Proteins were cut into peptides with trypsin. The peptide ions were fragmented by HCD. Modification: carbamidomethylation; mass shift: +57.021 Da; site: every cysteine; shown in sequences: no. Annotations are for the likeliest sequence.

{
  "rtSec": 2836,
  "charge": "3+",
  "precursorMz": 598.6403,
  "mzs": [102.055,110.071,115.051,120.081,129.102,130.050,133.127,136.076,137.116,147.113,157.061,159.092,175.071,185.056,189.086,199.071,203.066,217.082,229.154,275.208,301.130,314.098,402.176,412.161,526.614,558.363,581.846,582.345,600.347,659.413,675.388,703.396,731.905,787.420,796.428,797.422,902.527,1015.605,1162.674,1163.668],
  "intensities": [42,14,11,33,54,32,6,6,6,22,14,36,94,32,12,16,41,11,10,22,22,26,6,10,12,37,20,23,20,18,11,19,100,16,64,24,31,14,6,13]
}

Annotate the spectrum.
147.113  y1
275.208  y2
558.363  y5
659.413  y6
902.527  y8
1015.605  y9
1162.674  y10
581.846  y10^2
703.396  y12^2
731.905  y13^2
796.428  y14^2
203.066  b2
129.102  y1-H2O
787.420  y14-H2O^2
185.056  b2-H2O
314.098  b3-H2O
175.071  a2
115.051  internal GG
189.086  internal SE-CO
199.071  internal SE-H2O
217.082  internal SE
301.130  internal GGW
102.055  Imm-E
120.081  Imm-F
159.092  Imm-W
582.345  y10^2 13C

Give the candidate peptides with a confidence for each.
DSEGGWFIDKTPSVKK
Estimated confidence: high

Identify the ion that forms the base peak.
m/z 731.905 represents y13^2, namely the last 13 residues (GGWFIDKTPSVKK), charge 2+.

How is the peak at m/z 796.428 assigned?
m/z 796.428 is labelled y14^2, which refers to the last 14 residues (EGGWFIDKTPSVKK), charge 2+.